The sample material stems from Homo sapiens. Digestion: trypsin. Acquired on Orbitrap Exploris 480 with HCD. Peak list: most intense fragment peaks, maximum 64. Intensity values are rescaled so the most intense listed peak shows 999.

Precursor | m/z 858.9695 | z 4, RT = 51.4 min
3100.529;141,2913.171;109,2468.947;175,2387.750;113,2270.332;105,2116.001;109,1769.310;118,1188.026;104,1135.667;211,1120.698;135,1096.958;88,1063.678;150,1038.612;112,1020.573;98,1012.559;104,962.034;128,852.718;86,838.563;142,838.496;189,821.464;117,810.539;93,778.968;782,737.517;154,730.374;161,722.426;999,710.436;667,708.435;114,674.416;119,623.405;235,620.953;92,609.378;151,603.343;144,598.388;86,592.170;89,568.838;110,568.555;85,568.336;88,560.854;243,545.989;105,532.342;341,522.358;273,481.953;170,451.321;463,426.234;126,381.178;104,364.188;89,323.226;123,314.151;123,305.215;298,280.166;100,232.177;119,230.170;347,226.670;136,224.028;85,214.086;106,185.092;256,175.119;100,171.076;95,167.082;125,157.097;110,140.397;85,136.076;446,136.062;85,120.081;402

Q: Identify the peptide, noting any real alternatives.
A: [+304.2071]-K[+304.2071]TPQGPPEIYSDTQFPSLQSTAK[+304.2071] [99%]

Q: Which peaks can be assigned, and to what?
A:
722.43: b8^2
778.97: b9^2
710.44: y4
451.32: y1
136.08: immonium Y
120.08: immonium F
532.34: b4^2
305.22: whole tag
522.36: y2
185.09: internal PS
560.85: b5^2
623.41: y3
1135.67: y8
838.50: y5
737.52: b1
609.38: b6^2
1063.68: b4
838.56: b2
1120.70: b5
426.23: internal PSLQ
167.08: internal PS-18
821.46: y5-17
1038.61: y7
157.10: internal PS-28
568.84: y8^2 13C
381.18: internal GPPE
364.19: internal IYS
568.34: y8^2

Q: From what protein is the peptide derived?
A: Protein CDV3 homolog (CDV3, Q9UKY7), residues 181 to 203.

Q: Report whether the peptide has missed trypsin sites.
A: After K1; 1 in total.